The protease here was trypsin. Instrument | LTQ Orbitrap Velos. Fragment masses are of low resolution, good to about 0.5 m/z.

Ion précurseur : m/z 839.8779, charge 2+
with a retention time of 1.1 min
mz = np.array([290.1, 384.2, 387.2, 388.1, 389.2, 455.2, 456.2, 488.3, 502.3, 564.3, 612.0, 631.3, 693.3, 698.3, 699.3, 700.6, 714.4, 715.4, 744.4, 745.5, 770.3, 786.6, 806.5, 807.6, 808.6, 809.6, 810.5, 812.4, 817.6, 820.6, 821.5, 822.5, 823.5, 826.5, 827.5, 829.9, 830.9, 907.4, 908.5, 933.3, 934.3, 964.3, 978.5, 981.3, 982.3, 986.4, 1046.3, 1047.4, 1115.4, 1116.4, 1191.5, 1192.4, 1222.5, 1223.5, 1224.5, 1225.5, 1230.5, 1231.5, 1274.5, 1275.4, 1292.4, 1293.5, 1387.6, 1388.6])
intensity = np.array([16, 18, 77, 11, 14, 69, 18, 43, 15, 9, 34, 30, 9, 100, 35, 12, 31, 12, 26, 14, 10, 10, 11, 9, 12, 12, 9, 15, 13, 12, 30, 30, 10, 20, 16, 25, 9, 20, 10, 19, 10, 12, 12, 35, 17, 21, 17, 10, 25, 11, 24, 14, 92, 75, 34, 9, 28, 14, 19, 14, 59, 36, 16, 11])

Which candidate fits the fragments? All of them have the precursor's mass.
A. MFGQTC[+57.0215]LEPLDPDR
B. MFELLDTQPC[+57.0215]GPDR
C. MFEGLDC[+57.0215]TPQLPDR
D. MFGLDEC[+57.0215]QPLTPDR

Option D: MFGLDEC[+57.0215]QPLTPDR.

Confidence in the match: secure
Fragment ions: 290.1 [y2], 387.2 [y3], 388.1 [y3 13C], 488.3 [y4], 564.3 [b5], 693.3 [b6], 698.3 [y6], 699.3 [y6 13C], 826.5 [y7], 964.3 [b8-NH3], 981.3 [b8], 982.3 [b8 13C], 986.4 [y8], 1115.4 [y9], 1116.4 [y9 13C], 1191.5 [b10], 1192.4 [b10 13C], 1230.5 [y10], 1231.5 [y10 13C], 1274.5 [b11-H2O], 1275.4 [b11-H2O 13C], 1292.4 [b11], 1293.5 [b11 13C]